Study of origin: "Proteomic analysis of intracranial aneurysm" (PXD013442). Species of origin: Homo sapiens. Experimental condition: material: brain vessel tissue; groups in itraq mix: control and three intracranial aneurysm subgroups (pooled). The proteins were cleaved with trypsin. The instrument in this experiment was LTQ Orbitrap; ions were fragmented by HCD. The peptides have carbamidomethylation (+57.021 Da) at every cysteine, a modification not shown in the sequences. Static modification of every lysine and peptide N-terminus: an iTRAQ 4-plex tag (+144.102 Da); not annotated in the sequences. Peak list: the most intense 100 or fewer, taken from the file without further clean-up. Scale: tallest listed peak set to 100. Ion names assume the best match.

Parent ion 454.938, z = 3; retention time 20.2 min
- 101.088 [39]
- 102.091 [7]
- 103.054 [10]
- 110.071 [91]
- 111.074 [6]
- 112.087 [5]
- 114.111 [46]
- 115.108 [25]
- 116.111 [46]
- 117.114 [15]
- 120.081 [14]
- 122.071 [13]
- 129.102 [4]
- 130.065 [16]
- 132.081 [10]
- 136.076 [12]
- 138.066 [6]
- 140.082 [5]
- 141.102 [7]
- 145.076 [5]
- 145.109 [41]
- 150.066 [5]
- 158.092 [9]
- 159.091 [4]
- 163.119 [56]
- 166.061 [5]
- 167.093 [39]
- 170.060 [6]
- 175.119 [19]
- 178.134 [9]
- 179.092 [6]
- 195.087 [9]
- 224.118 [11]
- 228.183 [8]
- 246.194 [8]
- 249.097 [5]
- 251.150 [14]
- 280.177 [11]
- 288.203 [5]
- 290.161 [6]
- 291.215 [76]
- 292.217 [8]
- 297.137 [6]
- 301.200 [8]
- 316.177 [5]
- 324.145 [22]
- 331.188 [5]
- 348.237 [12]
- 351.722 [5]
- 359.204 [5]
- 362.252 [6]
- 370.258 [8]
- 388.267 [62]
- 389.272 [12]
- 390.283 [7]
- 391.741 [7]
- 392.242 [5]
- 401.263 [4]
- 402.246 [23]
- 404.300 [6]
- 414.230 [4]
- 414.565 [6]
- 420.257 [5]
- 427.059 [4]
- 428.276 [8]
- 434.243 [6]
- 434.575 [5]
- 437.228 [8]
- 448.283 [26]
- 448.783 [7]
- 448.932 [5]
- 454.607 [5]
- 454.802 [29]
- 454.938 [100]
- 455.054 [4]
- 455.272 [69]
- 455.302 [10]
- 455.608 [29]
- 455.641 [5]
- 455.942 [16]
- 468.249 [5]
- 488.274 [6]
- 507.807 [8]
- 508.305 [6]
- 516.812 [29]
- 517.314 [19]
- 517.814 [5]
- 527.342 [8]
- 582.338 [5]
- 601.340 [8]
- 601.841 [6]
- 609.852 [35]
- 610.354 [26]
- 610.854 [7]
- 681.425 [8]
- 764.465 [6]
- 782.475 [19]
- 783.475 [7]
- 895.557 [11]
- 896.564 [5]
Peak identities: 110.071 -> immonium H, 111.074 -> immonium H isotope, 112.087 -> immonium R-NH3, 114.111 -> tag reporter, 115.108 -> tag reporter, 116.111 -> tag reporter, 117.114 -> tag reporter, 145.109 -> cleaved tag, 159.091 -> immonium W, 291.215 -> y1, 292.217 -> y1 isotope, 331.188 -> b1, 370.258 -> y2-H2O, 388.267 -> y2, 389.272 -> y2 isotope, 391.741 -> y5 2+, 392.242 -> y5 2+ isotope, 448.283 -> y6 2+, 448.783 -> y6 2+ isotope, 448.932 -> p-H2O 3+, 454.938 -> p 3+, 455.272 -> p 3+ isotope, 455.608 -> p 3+ 2nd isotope, 455.942 -> p 3+ 3rd isotope, 468.249 -> b2, 488.274 -> b6 2+, 507.807 -> y7-H2O 2+, 508.305 -> y7-H2O 2+ isotope, 516.812 -> y7 2+, 517.314 -> y7 2+ isotope, 517.814 -> y7 2+ 2nd isotope, 527.342 -> y3-NH3, 681.425 -> y4, 764.465 -> y5-H2O, 782.475 -> y5, 783.475 -> y5 isotope, 895.557 -> y6, 896.564 -> y6 isotope
First choice: WHLTHRPK
Estimated confidence: 99%
Calculated monoisotopic mass: 1361.7924 Da
Explained intensity: 56%
Cleavages seen: 6 of 7
Protein match: Thrombospondin-2 (THBS2, P35442)
Order not fixed by the main ion series: H5-R6